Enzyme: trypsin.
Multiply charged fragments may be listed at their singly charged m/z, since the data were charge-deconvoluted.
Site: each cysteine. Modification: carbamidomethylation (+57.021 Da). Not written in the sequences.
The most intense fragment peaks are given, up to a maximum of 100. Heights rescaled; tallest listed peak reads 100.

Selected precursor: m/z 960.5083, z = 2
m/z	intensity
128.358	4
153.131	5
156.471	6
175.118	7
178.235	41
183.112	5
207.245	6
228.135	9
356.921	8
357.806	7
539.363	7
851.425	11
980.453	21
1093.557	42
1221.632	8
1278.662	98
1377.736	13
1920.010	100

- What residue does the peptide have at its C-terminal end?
  R (arginine).

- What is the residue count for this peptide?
  Its length is 17 residues.

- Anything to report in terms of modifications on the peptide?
  No modification to report.

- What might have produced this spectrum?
  * LNVDTVGKLEEEFTVAR [very high, 99%]

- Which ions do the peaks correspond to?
  175.12 (y(1)) | 228.14 (b(2)) | 851.43 (y(7)) | 980.45 (y(8)) | 1093.56 (y(9)) | 1221.63 (y(10)) | 1278.66 (y(11)) | 1377.74 (y(12)) | 1920.01 (precursor)

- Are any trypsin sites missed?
  1 altogether: after K8.

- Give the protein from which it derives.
  Kinesin-like protein (LOC118266680, A0A9R0EI14, Spodoptera frugiperda), residues 582 to 598 (shared; other genes: 2).

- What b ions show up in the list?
  b2.

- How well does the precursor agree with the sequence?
  Taking 960.5073 as the calculated m/z, the error equals +1.1 ppm.